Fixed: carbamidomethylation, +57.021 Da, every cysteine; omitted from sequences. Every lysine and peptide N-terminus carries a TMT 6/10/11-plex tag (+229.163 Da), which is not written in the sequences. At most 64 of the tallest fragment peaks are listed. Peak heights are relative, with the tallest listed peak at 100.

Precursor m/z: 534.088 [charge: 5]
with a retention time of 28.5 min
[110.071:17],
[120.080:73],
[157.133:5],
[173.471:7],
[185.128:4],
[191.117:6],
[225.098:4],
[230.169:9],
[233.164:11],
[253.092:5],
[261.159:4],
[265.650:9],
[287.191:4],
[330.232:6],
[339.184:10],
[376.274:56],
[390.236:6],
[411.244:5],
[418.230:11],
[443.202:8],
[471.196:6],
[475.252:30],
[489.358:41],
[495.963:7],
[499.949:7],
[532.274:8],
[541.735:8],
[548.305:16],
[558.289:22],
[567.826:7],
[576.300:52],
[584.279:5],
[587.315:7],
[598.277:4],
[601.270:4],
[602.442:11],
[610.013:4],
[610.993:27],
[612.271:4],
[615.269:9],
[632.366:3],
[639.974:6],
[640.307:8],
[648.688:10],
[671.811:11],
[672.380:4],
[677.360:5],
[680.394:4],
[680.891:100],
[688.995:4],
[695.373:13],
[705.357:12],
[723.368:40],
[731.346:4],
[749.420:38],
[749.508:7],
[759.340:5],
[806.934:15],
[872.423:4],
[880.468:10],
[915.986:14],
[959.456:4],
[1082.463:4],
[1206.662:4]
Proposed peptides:
- GMGTFIAFDHPNRDEFLIK (high)
Elemental formula: C117[13C]8H190N28[15N]2O32S | Theoretical neutral mass: 2665.4092 Da | Share of listed intensity explained: 84% | Cleavages seen: 15 of 18 | Protein match: 4-aminobutyrate aminotransferase (CTHT_0025770, G0S677) | Species: Chaetomium thermophilum | Observed mass: 2665.404 Da
Fragment matches: {"110.071": "Imm-H", "120.080": "Imm-F", "157.133": "int. IA-CO", "185.128": "int. IA", "225.098": "int. DH-CO", "230.169": "tag ion", "233.164": "int. FI-CO", "253.092": "int. DH", "261.159": "int. FI", "287.191": "b1", "376.274": "y1", "390.236": "a2", "418.230": "b2", "471.196": "int. AFDH", "475.252": "b3", "489.358": "y2", "499.949": "y10^3", "548.305": "a4", "558.289": "b4-H2O", "576.300": "b4", "587.315": "y12^3", "602.442": "y3", "610.993": "y13^3", "612.271": "int. PNRDE", "632.366": "y8^2", "639.974": "b15^3", "640.307": "b15^3 M+1", "648.688": "y14^3", "672.380": "y9-NH3^2", "680.891": "y9^2", "688.995": "b16^3", "695.373": "a5", "705.357": "b5-H2O", "723.368": "b5", "749.420": "y10^2", "749.508": "y4", "759.340": "int. PNRDEF", "806.934": "y11^2", "880.468": "y12^2", "915.986": "y13^2", "959.456": "b15^2"}

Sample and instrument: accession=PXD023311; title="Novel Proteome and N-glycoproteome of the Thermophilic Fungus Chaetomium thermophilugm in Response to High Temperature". The sample material stems from Thermochaetoides thermophila. Recorded for this sample: strain: CGMCC 3.17990; material: mycelium; medium: CCM medium; time: 3 days growth; temperature: 30, 50 and 55 °C mixed in one TMT set; fraction: 11. Peptides were generated by digestion with trypsin. The peptide ions were fragmented by HCD; the mass spectrometer was Q Exactive Plus.